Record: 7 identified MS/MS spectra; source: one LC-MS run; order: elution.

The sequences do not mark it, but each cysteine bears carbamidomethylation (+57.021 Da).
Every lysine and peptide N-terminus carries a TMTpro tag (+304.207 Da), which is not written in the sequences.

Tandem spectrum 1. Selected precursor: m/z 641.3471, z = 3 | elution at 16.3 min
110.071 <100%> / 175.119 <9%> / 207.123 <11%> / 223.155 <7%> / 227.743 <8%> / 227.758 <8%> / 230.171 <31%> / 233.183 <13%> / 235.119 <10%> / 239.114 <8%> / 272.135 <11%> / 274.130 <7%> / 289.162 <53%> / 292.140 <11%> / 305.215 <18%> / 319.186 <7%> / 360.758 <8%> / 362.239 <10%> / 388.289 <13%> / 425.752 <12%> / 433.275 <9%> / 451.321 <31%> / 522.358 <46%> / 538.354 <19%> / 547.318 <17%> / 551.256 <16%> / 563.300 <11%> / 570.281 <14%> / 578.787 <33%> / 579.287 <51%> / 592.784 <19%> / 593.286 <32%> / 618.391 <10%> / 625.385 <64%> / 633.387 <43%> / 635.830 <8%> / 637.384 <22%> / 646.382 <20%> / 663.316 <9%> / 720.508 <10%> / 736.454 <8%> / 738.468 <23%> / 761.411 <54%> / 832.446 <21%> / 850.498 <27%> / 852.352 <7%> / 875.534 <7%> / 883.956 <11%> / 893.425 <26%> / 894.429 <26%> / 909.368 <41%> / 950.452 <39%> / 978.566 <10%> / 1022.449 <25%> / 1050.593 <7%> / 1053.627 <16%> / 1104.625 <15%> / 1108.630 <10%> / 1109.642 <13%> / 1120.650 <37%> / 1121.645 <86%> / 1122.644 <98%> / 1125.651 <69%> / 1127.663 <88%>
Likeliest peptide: TNSGGGDGPHISSK - 99%
Formula: C68[13C]14H134N20[15N]4O28 | Theoretical neutral mass: 1921.0150 Da | Intensity explained: 24% | From protein: RNA-binding protein 33 (RBM33, Q96EV2) | Observed mass: 1921.019 Da | Order taken from the database: T1-D7
Interpreted peaks: 110.071 is H immonium | 292.140 is internal GPH | 305.215 is cleaved tag | 451.321 is y1 | 538.354 is y2 | 592.784 is b10^2 | 625.385 is y3 | 738.468 is y4 | 875.534 is y5 | 893.425 is b7 | 894.429 is b7+i | 950.452 is b8
Likely co-fragmented peptide: GANVDAK/2 at m/z 641.88, with 433.275 is b2 | 522.358 is y2 | 547.318 is b3 | 637.384 is y3 | 646.382 is b4 | 736.454 is y4 | 761.411 is b5 | 832.446 is b6 | 850.498 is y5

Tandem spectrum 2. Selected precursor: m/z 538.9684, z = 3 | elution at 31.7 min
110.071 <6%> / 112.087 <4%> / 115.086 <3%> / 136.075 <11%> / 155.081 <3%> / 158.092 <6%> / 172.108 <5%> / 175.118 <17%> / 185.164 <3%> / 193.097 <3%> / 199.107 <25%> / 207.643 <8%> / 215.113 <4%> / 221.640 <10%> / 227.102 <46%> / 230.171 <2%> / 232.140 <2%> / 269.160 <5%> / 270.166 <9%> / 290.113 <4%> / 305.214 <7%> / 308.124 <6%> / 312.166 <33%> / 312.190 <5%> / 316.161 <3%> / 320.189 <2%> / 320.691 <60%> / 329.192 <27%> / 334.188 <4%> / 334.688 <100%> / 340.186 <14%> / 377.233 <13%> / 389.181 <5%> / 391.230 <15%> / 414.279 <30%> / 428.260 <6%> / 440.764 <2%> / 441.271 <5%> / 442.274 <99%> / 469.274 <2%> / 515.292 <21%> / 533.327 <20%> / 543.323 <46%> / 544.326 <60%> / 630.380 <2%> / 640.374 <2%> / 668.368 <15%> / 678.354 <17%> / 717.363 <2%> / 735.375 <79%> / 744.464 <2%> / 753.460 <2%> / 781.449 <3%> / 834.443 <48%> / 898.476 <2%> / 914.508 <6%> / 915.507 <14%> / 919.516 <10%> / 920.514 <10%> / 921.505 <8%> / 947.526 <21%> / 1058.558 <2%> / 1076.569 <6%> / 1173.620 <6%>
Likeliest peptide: HPEIVGYSVPGR - 99%
Formula: C67[13C]7H116N18[15N]2O20 | Theoretical neutral mass: 1613.8850 Da | Intensity explained: 70% | From protein: Dynamin-binding protein (DNMBP, Q6XZF7) | Observed mass: 1613.883 Da | Order taken from the database: none
Interpreted peaks: 110.071 is H immonium | 112.087 is R-NH3 immonium | 136.075 is Y immonium | 155.081 is internal PG | 158.092 is y1-NH3 | 175.118 is y1 | 199.107 is internal PE-CO | 215.113 is y2-NH3 | 221.640 is b1^2 | 227.102 is internal PE | 232.140 is y2 | 270.166 is b2^2 | 290.113 is internal GYS-H2O | 305.214 is cleaved tag | 308.124 is internal GYS | 312.166 is y3-NH3 | 329.192 is y3 | 334.688 is b3^2 | 340.186 is internal PEI | 391.230 is b4^2 | 414.279 is a1 | 428.260 is y4 | 440.764 is b5^2 | 442.274 is b1 | 469.274 is b6^2 | 515.292 is y5 | 640.374 is a3 | 668.368 is b3 | 678.354 is y6 | 717.363 is y7-H2O | 735.375 is y7 | 753.460 is a4 | 781.449 is b4 | 834.443 is y8 | 947.526 is y9 | 1058.558 is y10-H2O | 1076.569 is y10 | 1173.620 is y11

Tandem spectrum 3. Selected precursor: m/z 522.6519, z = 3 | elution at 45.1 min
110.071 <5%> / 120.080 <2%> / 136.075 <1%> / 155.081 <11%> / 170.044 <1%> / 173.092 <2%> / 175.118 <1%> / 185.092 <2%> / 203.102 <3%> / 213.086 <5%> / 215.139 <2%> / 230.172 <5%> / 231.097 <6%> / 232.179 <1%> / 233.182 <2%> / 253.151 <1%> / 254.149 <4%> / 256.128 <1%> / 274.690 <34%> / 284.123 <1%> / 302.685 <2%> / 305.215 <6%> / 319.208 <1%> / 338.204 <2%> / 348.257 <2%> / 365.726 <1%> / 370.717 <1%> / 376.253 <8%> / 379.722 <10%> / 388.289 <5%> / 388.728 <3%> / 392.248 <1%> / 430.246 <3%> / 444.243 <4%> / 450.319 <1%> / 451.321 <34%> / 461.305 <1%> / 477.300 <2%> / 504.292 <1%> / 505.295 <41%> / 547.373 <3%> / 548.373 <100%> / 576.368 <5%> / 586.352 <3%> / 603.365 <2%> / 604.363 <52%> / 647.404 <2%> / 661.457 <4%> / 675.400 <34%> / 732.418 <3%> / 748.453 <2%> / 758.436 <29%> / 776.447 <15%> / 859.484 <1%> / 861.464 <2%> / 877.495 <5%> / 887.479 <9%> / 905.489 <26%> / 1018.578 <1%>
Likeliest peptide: AEVATELPK - 99%
Formula: C58[13C]14H122N12[15N]4O21 | Theoretical neutral mass: 1564.9322 Da | Intensity explained: 85% | From protein: Chromodomain-helicase-DNA-binding protein 1-like (CHD1L, Q86WJ1) | Observed mass: 1564.934 Da | Order taken from the database: none
Interpreted peaks: 155.081 is internal AT-H2O | 173.092 is internal AT | 203.102 is internal TE-CO | 213.086 is internal TE-H2O | 231.097 is internal TE | 274.690 is y2^2 | 305.215 is cleaved tag | 348.257 is a1 | 376.253 is b1 | 451.321 is y1 | 477.300 is a2 | 505.295 is b2 | 548.373 is y2 | 576.368 is a3 | 586.352 is b3-H2O | 604.363 is b3 | 647.404 is a4 | 661.457 is y3 | 675.400 is b4 | 748.453 is a5 | 758.436 is b5-H2O | 776.447 is b5 | 877.495 is a6 | 887.479 is b6-H2O | 905.489 is b6 | 1018.578 is b7

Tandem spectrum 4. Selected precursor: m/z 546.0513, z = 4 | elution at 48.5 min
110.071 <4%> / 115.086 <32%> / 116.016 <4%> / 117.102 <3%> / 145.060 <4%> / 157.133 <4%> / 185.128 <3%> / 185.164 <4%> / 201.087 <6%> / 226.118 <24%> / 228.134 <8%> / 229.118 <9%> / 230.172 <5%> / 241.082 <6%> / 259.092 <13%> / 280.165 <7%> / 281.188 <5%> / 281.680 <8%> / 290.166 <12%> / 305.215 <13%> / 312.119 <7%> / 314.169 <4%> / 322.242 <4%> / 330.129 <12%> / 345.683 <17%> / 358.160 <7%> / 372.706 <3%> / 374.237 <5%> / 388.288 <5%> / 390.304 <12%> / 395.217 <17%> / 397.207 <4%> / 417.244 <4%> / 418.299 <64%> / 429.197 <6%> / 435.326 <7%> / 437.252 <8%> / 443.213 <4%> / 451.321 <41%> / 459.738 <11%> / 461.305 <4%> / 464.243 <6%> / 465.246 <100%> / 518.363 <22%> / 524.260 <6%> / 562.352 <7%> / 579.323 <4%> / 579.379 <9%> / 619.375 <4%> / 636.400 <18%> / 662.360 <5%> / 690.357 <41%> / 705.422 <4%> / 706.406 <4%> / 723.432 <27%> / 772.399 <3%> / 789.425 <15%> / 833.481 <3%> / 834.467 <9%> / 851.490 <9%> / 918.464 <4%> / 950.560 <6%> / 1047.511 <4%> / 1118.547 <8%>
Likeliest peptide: CPQVEEAIVQSGQK - 99%
Formula: C81[13C]14H159N21[15N]4O30S | Theoretical neutral mass: 2180.1756 Da | Intensity explained: 63% | From protein: Guanine nucleotide-binding protein-like 3 (GNL3, Q9BVP2) | Observed mass: 2180.176 Da | Order taken from the database: P2-Q3
Interpreted peaks: 145.060 is internal SG | 157.133 is internal AI-CO | 185.128 is internal AI | 201.087 is internal EA | 226.118 is internal PQ | 228.134 is internal QV | 229.118 is internal VE | 241.082 is internal EE-H2O | 259.092 is internal EE | 281.680 is y2-NH3^2 | 305.215 is cleaved tag | 312.119 is internal EEA-H2O | 314.169 is internal EAI | 330.129 is internal EEA | 358.160 is internal VEE | 417.244 is y5-H2O^2 | 429.197 is internal VEEA | 437.252 is a1 | 443.213 is internal EEAI | 451.321 is y1 | 465.246 is b1 | 562.352 is y2-NH3 | 579.379 is y2 | 619.375 is y3-NH3 | 636.400 is y3 | 662.360 is a3 | 690.357 is b3 | 705.422 is y4-H2O | 706.406 is y4-NH3 | 723.432 is y4 | 772.399 is b4-NH3 | 789.425 is b4 | 833.481 is y5-H2O | 834.467 is y5-NH3 | 851.490 is y5 | 918.464 is b5 | 950.560 is y6 | 1047.511 is b6 | 1118.547 is b7

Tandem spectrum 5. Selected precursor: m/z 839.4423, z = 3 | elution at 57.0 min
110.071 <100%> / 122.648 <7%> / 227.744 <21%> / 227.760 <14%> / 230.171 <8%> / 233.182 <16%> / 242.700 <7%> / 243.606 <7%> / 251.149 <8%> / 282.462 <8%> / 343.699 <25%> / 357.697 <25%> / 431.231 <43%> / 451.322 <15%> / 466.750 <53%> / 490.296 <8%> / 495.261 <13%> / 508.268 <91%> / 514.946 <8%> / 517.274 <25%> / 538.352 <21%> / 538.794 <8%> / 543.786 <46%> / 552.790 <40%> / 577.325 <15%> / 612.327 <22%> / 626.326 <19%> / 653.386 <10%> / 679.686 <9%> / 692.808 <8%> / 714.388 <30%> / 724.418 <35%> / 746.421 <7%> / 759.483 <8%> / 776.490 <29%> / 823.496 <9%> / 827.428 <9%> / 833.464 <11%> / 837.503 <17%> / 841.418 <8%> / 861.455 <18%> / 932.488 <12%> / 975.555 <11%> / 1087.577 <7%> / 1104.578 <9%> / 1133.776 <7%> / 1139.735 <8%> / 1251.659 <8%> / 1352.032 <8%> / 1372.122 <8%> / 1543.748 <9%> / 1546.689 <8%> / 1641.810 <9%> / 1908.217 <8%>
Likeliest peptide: ANSHFATAFYQHLADSK - 99%
Formula: C102[13C]14H172N26[15N]4O32 | Theoretical neutral mass: 2515.3105 Da | Intensity explained: 66% | From protein: Antithrombin-III (SERPINC1, P41361) | Observed mass: 2515.305 Da | Order taken from the database: A1-N2, Y10-H12
Interpreted peaks: 110.071 is H immonium | 251.149 is internal HL | 357.697 is b4^2 | 431.231 is b5^2 | 451.322 is y1 | 466.750 is b6^2 | 490.296 is b2 | 508.268 is b7-H2O^2 | 517.274 is b7^2 | 538.352 is y2 | 543.786 is b8-H2O^2 | 552.790 is b8^2 | 577.325 is b3 | 626.326 is b9^2 | 653.386 is y3 | 714.388 is b4 | 724.418 is y4 | 833.464 is a5 | 837.503 is y5 | 861.455 is b5 | 932.488 is b6 | 1104.578 is b8 | 1251.659 is b9

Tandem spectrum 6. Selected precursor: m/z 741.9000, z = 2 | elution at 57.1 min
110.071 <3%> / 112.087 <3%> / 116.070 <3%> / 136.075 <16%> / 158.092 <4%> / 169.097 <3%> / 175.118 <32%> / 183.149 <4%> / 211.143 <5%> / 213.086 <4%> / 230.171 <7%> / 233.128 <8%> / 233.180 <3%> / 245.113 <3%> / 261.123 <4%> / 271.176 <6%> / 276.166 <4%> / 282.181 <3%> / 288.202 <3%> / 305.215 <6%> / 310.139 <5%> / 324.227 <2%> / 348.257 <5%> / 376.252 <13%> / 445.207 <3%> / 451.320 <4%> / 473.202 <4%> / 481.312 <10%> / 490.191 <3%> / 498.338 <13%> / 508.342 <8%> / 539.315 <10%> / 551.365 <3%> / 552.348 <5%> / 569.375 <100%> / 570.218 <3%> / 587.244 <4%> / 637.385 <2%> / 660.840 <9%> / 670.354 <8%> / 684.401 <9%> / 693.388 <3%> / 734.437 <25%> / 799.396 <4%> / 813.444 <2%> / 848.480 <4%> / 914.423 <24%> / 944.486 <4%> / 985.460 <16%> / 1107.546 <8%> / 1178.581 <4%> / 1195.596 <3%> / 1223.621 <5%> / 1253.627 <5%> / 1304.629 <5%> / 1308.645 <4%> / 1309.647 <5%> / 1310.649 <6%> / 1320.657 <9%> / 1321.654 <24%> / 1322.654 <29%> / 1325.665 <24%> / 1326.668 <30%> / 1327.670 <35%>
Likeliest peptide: AYMEDAPLLR - 99%
Formula: C60[13C]7H108N14[15N]2O19S | Theoretical neutral mass: 1481.7873 Da | Intensity explained: 52% | From protein: Tuberin (TSC2, P49815) | Observed mass: 1481.785 Da | Order taken from the database: P7-L8
Interpreted peaks: 112.087 is R-NH3 immonium | 136.075 is Y immonium | 158.092 is y1-NH3 | 169.097 is internal AP | 175.118 is y1 | 183.149 is internal PL-CO | 211.143 is internal PL | 271.176 is y2-NH3 | 282.181 is internal APL | 288.202 is y2 | 305.215 is cleaved tag | 324.227 is internal PLL | 348.257 is a1 | 376.252 is b1 | 481.312 is y4-NH3 | 498.338 is y4 | 539.315 is b2 | 552.348 is y5-NH3 | 569.375 is y5 | 670.354 is b3 | 684.401 is y6 | 799.396 is b4 | 813.444 is y7 | 914.423 is b5 | 944.486 is y8 | 985.460 is b6 | 1107.546 is y9 | 1195.596 is b8

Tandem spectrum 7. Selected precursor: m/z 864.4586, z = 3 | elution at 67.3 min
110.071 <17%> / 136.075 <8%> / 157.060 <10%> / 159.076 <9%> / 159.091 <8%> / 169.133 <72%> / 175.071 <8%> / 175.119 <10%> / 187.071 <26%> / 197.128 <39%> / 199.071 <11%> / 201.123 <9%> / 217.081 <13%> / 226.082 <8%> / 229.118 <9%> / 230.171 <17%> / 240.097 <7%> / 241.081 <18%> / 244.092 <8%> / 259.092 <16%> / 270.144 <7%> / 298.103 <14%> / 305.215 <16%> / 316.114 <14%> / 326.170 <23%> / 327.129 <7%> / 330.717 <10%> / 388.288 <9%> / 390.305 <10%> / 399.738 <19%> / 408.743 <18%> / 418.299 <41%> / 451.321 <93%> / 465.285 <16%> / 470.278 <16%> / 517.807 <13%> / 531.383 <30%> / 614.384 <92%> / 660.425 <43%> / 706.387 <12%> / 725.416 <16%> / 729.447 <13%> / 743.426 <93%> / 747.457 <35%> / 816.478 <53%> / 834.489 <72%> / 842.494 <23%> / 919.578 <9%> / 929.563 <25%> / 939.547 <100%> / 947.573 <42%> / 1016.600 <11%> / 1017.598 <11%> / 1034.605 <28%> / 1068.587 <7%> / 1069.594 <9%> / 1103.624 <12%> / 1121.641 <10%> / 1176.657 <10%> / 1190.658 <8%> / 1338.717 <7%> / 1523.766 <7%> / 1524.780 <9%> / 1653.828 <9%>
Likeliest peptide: LLESSLSSSEGEEPVEYK - 99%
Formula: C101[13C]14H185N21[15N]4O41 | Theoretical neutral mass: 2590.3511 Da | Intensity explained: 85% | From protein: Integrin alpha-5 (ITGA5, P08648) | Observed mass: 2590.354 Da | Order taken from the database: S9-E12
Interpreted peaks: 136.075 is Y immonium | 157.060 is internal SS-H2O | 159.076 is internal EG-CO | 169.133 is internal PV-CO | 175.071 is internal SS | 187.071 is internal EG | 197.128 is internal PV | 199.071 is internal ES-H2O | 201.123 is internal SL | 217.081 is internal ES | 229.118 is internal VE | 241.081 is internal EE-H2O | 259.092 is internal EE | 298.103 is internal EGE-H2O | 305.215 is cleaved tag | 316.114 is internal EGE | 326.170 is internal EPV | 390.305 is a1 | 418.299 is b1 | 451.321 is y1 | 470.278 is y5^2 | 531.383 is b2 | 614.384 is y2 | 660.425 is b3 | 725.416 is y3-H2O | 729.447 is b4-H2O | 743.426 is y3 | 747.457 is b4 | 816.478 is b5-H2O | 834.489 is b5 | 842.494 is y4 | 919.578 is a6 | 929.563 is b6-H2O | 939.547 is y5 | 947.573 is b6 | 1016.600 is b7-H2O | 1017.598 is b7-H2O+i | 1034.605 is b7 | 1068.587 is y6 | 1069.594 is y6+i | 1103.624 is b8-H2O | 1121.641 is b8 | 1190.658 is b9-H2O | 1523.766 is b12 | 1524.780 is b12+i

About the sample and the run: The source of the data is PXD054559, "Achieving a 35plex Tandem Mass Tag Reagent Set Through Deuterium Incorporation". Sample origin: Homo sapiens. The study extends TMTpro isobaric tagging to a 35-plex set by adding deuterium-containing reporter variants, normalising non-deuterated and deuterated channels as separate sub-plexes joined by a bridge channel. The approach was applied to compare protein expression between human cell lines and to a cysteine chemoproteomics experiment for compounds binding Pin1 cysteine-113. Recorded for this sample: material: cells. Digestion protease: trypsin. Fragmentation was done with HCD.